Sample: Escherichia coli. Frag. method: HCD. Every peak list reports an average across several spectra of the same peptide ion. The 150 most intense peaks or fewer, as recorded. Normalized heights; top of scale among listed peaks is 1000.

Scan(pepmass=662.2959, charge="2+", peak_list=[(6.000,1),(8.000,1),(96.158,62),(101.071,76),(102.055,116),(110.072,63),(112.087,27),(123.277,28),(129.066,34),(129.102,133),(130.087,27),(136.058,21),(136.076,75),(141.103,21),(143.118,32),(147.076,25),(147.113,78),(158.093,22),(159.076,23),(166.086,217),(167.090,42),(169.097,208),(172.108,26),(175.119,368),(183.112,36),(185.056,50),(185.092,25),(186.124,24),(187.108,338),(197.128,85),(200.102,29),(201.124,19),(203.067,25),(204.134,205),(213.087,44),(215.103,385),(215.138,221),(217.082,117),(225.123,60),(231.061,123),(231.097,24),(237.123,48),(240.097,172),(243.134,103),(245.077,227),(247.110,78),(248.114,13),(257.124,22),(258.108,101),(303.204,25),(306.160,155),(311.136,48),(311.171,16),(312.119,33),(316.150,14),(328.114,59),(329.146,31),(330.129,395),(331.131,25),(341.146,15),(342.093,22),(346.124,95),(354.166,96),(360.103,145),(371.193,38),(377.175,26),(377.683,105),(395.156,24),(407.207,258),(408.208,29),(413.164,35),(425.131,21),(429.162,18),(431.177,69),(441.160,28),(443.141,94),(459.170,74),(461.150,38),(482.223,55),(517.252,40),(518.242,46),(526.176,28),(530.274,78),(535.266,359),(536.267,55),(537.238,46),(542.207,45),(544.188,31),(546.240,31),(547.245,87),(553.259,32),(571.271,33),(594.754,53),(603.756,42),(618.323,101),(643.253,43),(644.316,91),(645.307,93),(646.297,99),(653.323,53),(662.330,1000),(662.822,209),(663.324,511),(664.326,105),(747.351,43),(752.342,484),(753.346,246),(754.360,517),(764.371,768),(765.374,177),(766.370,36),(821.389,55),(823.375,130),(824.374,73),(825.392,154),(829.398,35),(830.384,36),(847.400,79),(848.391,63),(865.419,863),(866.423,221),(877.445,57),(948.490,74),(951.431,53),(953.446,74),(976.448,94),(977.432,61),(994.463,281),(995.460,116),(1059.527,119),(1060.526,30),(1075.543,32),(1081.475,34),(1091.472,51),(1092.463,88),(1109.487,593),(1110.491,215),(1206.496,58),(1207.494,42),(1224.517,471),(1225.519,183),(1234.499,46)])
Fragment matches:
175.12  y1 +R
306.16  y2 +M
407.21  y3 +T
535.27  y4 +Q
764.37  y6 +TQ
865.42  y7 +T
994.46  y8 +E
1109.49  y9 +D
1224.52  y10 +D
215.10  b2 +VD
330.13  b3 +D
459.17  b4 +E
158.09  y1-NH3
517.25  y4-H2O
518.24  y4-NH3
645.31  y5-H2O
646.30  y5-NH3
747.35  y6-NH3
848.39  y7-NH3
976.45  y8-H2O
977.43  y8-NH3
1091.47  y9-H2O
1092.46  y9-NH3
546.24  y9-H2O 2+
1206.50  y10-H2O
603.76  y10-H2O 2+
312.12  b3-H2O
441.16  b4-H2O
542.21  b5-H2O
643.25  b6-H2O
187.11  a2
431.18  a4
203.07  internal DD-CO
213.09  internal ET-H2O
217.08  internal DE-CO
231.06  internal DD
231.10  internal ET
245.08  internal DE
257.12  internal QQ
328.11  internal DET-H2O
342.09  internal DDE-H2O
346.12  internal DET
360.10  internal DDE
461.15  internal DDET
101.07  immonium Q
102.06  immonium E
112.09  immonium R-NH3
331.13  b3 isotope
408.21  y3 isotope
536.27  y4 isotope
765.37  y6 isotope
766.37  y6 2nd isotope
866.42  y7 isotope
995.46  y8 isotope
1110.49  y9 isotope
1207.49  y10-H2O isotope
1225.52  y10 isotope
Peptide call: VDDETTQQTMR (99%)
Mods: none
Intensity explained: 52%
Bond coverage: 9 of 10
Order not shown by the fragments: T6-Q7